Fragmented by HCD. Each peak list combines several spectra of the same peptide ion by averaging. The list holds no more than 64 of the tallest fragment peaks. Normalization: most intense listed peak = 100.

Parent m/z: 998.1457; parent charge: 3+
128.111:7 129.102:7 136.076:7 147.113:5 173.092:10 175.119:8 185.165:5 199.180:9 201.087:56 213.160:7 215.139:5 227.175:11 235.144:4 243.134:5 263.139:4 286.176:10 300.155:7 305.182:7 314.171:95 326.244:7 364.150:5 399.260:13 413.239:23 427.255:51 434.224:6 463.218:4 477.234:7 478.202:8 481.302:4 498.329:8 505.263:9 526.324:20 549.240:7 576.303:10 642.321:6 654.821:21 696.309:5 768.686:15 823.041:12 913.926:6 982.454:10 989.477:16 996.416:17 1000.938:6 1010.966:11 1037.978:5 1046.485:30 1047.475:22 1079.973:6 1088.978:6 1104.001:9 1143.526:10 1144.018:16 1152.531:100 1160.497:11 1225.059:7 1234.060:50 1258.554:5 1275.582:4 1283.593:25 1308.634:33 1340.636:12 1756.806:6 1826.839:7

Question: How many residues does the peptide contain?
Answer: 27 residues.

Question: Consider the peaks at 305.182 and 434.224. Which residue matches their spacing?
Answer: Taking the difference yields 129.042, in agreement with glutamate (E), residue mass 129.043.

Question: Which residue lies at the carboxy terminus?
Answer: Lysine, i.e. K.

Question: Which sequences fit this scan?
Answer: AEIIVYPDAGHAFNADYRPSYHAESAK, 99%

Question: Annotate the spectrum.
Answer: 1152.53 y21²⁺ | 314.17 b3 | 201.09 b2 | 427.26 b4 | 1234.06 y22²⁺ | 1308.63 y11 | 1046.49 y19²⁺ | 1283.59 y23²⁺ | 654.82 y11²⁺ | 526.32 b5 | 1144.02 y21-NH3²⁺ | 989.48 y9 | 399.26 a4 | 227.18 int. II | 1010.97 y18²⁺ | 982.45 y17²⁺ | 1143.53 y21-H2O²⁺ | 286.18 a3 | 173.09 a2 | 1104.00 y20²⁺ | 505.26 y5 | 199.18 int. II-CO | 498.33 a5 | 478.20 int. PDAGH | 136.08 imm. Y | 549.24 int. PDAGHA | 213.16 int. IV | 305.18 y3 | 129.10 y1-H2O | 326.24 int. IIV | 1826.84 y16 | 1225.06 y22-H2O²⁺ | 642.32 y6 | 913.93 y16²⁺ | 434.22 y4 | 215.14 int. EI-CO | 147.11 y1 | 243.13 int. EI | 185.17 int. IV-CO | 1037.98 y19-NH3²⁺ | 263.14 int. VY | 235.14 int. VY-CO

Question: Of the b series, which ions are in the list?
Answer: b2, b3, b4 and b5.

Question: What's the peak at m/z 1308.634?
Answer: The peak at m/z 1308.634 comes from y11, that is, the last 11 residues (YRPSYHAESAK), charge 1+.

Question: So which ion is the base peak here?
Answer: Ion: y21²⁺. m/z: 1152.531. Corresponds to the last 21 residues (PDAGHAFNADYRPSYHAESAK), charge 2+.

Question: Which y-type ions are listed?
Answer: y1, y3, y4, y5, y6, y9, y11, y16, y17, y18, y19, y20, y21, y22 and y23.